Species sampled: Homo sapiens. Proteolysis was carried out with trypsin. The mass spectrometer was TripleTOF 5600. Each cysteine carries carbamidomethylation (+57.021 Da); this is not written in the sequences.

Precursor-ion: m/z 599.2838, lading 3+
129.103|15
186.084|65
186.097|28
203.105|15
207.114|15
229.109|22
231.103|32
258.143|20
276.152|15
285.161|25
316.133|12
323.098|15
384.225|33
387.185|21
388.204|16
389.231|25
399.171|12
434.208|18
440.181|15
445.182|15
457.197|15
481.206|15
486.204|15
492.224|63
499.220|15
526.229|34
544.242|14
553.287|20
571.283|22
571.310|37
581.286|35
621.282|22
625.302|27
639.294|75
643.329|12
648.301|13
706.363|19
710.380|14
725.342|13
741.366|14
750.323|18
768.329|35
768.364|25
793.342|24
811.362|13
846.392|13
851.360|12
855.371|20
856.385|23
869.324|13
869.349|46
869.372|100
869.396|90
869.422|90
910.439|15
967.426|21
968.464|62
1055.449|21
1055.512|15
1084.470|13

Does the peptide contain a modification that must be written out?
No reportable modification.

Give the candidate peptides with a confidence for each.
{"GQVVENNSVTEFSEEK": 0.99}

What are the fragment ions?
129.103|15 y1-H2O
186.084|65 b2
186.097|28 unassigned
203.105|15 y3 2+
207.114|15 unassigned
229.109|22 unassigned
231.103|32 unassigned
258.143|20 y2-H2O
276.152|15 y2
285.161|25 b3
316.133|12 unassigned
323.098|15 unassigned
384.225|33 b4
387.185|21 y3-H2O
388.204|16 unassigned
389.231|25 unassigned
399.171|12 unassigned
434.208|18 unassigned
440.181|15 unassigned
445.182|15 unassigned
457.197|15 unassigned
481.206|15 unassigned
486.204|15 unassigned
492.224|63 y4
499.220|15 unassigned
526.229|34 unassigned
544.242|14 unassigned
553.287|20 unassigned
571.283|22 unassigned
571.310|37 unassigned
581.286|35 unassigned
621.282|22 y5-H2O
625.302|27 unassigned
639.294|75 y5
643.329|12 unassigned
648.301|13 unassigned
706.363|19 unassigned
710.380|14 unassigned
725.342|13 unassigned
741.366|14 b7
750.323|18 y6-H2O
768.329|35 y6
768.364|25 unassigned
793.342|24 unassigned
811.362|13 b8-NH3
846.392|13 unassigned
851.360|12 unassigned
855.371|20 unassigned
856.385|23 unassigned
869.324|13 unassigned
869.349|46 unassigned
869.372|100 unassigned
869.396|90 y7
869.422|90 unassigned
910.439|15 b9-NH3
967.426|21 unassigned
968.464|62 y8
1055.449|21 unassigned
1055.512|15 unassigned
1084.470|13 unassigned

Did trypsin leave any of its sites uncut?
It has none.

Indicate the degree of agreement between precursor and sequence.
The computed m/z is 599.2830; the error is therefore +1.3 ppm.

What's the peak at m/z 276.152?
The signal at m/z 276.152 is annotated y2: the last 2 residues (EK), charge 1+.